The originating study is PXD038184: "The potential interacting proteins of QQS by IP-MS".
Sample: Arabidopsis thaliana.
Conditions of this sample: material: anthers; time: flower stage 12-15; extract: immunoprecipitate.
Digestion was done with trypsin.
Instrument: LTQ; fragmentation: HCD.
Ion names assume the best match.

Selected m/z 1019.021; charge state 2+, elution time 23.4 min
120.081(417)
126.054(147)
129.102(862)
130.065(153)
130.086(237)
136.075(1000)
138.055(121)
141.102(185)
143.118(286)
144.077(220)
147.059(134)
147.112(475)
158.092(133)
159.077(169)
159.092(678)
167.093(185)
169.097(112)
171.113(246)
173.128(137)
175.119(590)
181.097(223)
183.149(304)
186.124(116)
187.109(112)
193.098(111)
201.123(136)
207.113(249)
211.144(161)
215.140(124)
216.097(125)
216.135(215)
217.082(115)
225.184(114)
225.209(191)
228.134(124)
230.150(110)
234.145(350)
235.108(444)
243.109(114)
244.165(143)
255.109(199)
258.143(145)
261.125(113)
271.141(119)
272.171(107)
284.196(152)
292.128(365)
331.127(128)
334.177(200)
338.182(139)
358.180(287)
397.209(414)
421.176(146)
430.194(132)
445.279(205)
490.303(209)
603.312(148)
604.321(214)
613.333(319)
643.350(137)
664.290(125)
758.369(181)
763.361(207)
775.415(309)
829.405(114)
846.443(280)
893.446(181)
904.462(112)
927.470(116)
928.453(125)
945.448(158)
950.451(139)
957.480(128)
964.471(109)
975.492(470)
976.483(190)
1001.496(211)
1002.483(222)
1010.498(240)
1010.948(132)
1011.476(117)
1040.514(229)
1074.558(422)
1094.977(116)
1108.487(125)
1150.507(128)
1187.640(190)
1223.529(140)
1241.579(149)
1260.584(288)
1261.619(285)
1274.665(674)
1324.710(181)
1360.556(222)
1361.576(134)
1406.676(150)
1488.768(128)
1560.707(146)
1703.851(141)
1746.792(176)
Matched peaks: 147.112 [y_1 +K], 445.279 [y_4 +NLA], 775.415 [y_7 +GC[Propionamide]V], 846.443 [y_8 +A], 975.492 [y_9 +E], 1074.558 [y_10 +V], 1187.640 [y_11 +L], 1274.665 [y_12 +S], 1703.851 [y_16], 235.108 [b_2 +AY], 334.177 [b_3 +V], 664.290 [b_6 +SEN], 763.361 [b_7 +V], 129.102 [y_1-H2O], 130.086 [y_1-NH3], 201.123 [y_2-NH3], 957.480 [y_9-H2O], 893.446 [y_17-NH3²⁺], 207.113 [a_2], 1010.498 [prec-NH3²⁺], 430.194 [int. VSEN], 136.075 [imm. Y]
Likeliest peptide: AYVSENVSLVEAGC[Propionamide]VNLAK, 70%
Precursor neutral mass: 2036.027 Da